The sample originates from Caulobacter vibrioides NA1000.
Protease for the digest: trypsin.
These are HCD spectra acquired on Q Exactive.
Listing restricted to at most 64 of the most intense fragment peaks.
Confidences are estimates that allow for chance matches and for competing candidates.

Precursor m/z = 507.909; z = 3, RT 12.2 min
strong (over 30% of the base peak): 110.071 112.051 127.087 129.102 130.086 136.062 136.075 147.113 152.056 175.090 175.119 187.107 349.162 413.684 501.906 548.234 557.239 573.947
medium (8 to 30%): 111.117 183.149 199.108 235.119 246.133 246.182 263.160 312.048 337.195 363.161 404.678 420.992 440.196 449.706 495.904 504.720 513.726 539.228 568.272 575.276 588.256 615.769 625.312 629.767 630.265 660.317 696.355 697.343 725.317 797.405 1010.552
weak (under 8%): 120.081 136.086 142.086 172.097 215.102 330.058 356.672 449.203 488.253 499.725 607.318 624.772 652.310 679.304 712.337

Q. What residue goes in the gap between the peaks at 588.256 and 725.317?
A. The gap equals 137.061 and corresponds to histidine (H), which has a residue mass of 137.059.

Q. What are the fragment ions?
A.
* 110.071 = imm H
* 129.102 = y1-18
* 130.086 = y1-17
* 136.075 = imm Y
* 147.113 = y1
* 175.090 = a2
* 246.182 = y2
* 363.161 = b6^2+
* 404.678 = b7-18^2+
* 413.684 = b7^2+
* 440.196 = b8-18^2+
* 449.203 = b8^2+
* 501.906 = precursor-18^3+
* 504.720 = b9-18^2+
* 513.726 = b9^2+
* 548.234 = b10-18^2+
* 557.239 = b10^2+
* 588.256 = b5
* 625.312 = y5
* 629.767 = b11-18^2+
* 630.265 = b11-17^2+
* 660.317 = y11^2+
* 679.304 = b12-18^2+
* 696.355 = y6
* 725.317 = b6
* 797.405 = y7

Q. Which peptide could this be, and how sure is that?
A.
1) AMNRDHTAESYVK (prob. 99%)

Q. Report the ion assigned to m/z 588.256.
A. m/z 588.256 is due to b5, that is, the first 5 residues (AMNRD), charge 1+.

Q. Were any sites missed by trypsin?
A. The count is 1, after R4.